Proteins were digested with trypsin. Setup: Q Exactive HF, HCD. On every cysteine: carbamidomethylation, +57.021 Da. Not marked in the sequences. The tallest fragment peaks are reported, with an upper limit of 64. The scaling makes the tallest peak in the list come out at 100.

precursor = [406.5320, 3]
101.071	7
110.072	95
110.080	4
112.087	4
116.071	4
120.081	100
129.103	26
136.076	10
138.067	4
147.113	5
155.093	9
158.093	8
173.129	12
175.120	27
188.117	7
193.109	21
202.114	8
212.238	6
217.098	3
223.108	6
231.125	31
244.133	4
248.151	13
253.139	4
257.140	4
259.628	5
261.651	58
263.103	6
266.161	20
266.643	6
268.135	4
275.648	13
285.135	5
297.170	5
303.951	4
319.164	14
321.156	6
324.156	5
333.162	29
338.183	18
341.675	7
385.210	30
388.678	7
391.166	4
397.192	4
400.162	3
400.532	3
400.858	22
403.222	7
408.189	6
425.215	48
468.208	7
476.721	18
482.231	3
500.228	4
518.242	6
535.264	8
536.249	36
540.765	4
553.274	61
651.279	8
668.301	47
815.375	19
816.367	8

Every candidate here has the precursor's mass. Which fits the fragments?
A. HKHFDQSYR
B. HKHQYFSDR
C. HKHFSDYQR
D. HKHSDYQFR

A fits best.

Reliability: 0.99
Fragment ions: 101.071 [Imm-Q]; 110.072 [Imm-H]; 112.087 [Imm-R-NH3]; 120.081 [Imm-F]; 136.076 [Imm-Y]; 158.093 [y1-NH3]; 175.120 [y1]; 193.109 [b3-H2O^2+]; 202.114 [b3^2+]; 248.151 [b2-H2O]; 257.140 [internal HF-CO]; 263.103 [internal FD]; 266.161 [b2]; 266.643 [b4-H2O^2+]; 268.135 [y4-H2O^2+]; 275.648 [b4^2+]; 285.135 [internal HF]; 321.156 [y2-NH3]; 324.156 [b5-H2O^2+]; 333.162 [b5^2+]; 338.183 [y2]; 385.210 [b3-H2O]; 388.678 [b6-NH3^2+]; 397.192 [b6^2+]; 400.162 [internal HFD]; 400.532 [parent-H2O^3+]; 400.858 [parent-NH3^3+]; 403.222 [b3]; 408.189 [y6^2+]; 425.215 [y3]; 468.208 [y7-NH3^2+]; 476.721 [y7^2+]; 535.264 [y4-H2O]; 536.249 [y4-NH3]; 540.765 [y8^2+]; 553.274 [y4]; 651.279 [y5-NH3]; 668.301 [y5]; 815.375 [y6]